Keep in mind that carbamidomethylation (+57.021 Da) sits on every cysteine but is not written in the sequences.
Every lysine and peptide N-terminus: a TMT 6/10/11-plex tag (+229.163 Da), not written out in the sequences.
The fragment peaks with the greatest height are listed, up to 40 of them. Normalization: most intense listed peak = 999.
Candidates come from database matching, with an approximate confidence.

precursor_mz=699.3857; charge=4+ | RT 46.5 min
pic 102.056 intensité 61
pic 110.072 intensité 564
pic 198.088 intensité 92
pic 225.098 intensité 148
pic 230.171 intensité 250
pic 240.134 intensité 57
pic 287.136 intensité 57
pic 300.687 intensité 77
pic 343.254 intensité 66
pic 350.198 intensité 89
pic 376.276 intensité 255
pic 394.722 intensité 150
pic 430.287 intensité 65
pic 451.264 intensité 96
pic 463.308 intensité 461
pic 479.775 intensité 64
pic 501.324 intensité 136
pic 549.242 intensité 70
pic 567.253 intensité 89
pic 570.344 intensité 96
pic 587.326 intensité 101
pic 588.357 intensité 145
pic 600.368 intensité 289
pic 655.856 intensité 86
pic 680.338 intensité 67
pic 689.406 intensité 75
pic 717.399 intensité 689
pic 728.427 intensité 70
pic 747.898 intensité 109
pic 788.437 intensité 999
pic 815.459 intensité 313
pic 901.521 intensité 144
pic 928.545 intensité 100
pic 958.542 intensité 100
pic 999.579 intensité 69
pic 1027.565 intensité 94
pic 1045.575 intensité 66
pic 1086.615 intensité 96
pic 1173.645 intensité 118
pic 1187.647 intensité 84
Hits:
1) LSASEALGSAALPSHSSAISQHSK, probability 99%
PTMs: only the fixed ones | Calculated mass: 2793.5027 Da | Intensity explained: 90% | Source protein: Alpha-ketoglutarate dehydrogenase component 4 (Kgd4, Q9CQX8) | Taxon: Mus musculus | Measured neutral mass: 2793.514 Da | Residues whose order the peaks leave open: P13-S14
Peaks accounted for:
b6 788.44
b5 717.40
imm(H) 110.07
y2 463.31
y5 815.46
y3 600.37
y1 376.28
intact tag 230.17
internal-SH 225.10
b4 588.36
b7 901.52
b3 501.32
y9 1173.65
y12(2+) 747.90
y9(2+) 587.33
b8 958.54
y6 928.55
y8 1086.62
b4-H2O 570.34
b9-H2O 1027.57
internal-PSHSSA 567.25
y10(2+) 655.86
b11 1187.65
y3(2+) 300.69
a5 689.41
y4 728.43
y7 999.58
b1 343.25
b9 1045.58
b2 430.29
imm(E) 102.06
internal-GSAA 287.14

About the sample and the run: The sample comes from Mus musculus. enzyme=trypsin. Which instrument? Q Exactive HF.